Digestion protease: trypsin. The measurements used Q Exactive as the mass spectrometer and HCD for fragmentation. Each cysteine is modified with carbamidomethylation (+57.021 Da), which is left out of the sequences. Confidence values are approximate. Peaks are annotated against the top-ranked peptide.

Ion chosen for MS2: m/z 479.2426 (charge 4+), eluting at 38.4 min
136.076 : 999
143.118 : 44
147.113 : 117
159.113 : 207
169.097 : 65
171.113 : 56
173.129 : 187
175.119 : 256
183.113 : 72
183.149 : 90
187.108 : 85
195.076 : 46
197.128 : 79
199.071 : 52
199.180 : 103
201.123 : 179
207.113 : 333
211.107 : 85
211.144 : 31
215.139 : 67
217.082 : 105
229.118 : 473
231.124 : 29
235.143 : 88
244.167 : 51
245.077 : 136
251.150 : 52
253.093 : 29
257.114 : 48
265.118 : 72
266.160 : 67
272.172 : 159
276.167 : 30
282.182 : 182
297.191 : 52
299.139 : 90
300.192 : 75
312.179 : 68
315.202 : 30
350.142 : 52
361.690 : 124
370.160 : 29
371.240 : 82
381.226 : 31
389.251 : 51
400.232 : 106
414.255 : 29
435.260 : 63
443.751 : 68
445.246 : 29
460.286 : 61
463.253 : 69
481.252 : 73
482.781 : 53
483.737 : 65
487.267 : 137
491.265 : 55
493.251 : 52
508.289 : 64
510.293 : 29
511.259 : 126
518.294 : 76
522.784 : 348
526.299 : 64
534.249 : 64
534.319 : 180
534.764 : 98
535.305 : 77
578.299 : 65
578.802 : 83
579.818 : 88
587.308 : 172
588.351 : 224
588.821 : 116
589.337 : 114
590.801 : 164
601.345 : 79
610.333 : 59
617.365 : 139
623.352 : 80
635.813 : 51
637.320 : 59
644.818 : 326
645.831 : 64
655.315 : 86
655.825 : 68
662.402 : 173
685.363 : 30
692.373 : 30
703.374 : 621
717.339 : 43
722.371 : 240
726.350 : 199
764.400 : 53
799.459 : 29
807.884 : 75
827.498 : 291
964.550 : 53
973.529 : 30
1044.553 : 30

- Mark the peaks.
  175.119 (y1 +R) | 272.172 (y2 +P) | 371.240 (y3 +V) | 662.402 (y5 +KY) | 799.459 (y6 +H) | 400.232 (y6(2+)) | 443.751 (y7(2+) +S) | 973.529 (y8 +S) | 487.267 (y8(2+)) | 1044.553 (y9 +A) | 522.784 (y9(2+)) | 587.308 (y10(2+) +E) | 644.818 (y11(2+) +N[+0.9840]) | 726.350 (y12(2+) +Y) | 807.884 (y13(2+) +Y) | 201.123 (b2 +IS) | 300.192 (b3 +V) | 463.253 (b4 +Y) | 578.299 (y10-H2O(2+)) | 635.813 (y11-H2O(2+)) | 717.339 (y12-H2O(2+)) | 183.113 (b2-H2O) | 282.182 (b3-H2O) | 445.246 (b4-H2O) | 173.129 (a2) | 435.260 (a4) | 136.076 (imm. Y) | 578.802 (y10-H2O(2+) isotope)

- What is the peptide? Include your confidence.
  ISVYYN[+0.9840]EASSHKYVPR
Confidence in the match: 99%

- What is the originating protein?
  Tubulin beta-3 chain (TUBB3, Q13509, Homo sapiens), residues 47 to 62; number of other genes with the same peptide: 1.

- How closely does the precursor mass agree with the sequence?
  Calculated m/z 479.2403 implies an error of +4.9 ppm.

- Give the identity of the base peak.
  m/z 136.076 corresponds to imm. Y, i.e. the immonium ion of tyrosine.

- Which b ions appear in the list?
  b2, b3 and b4.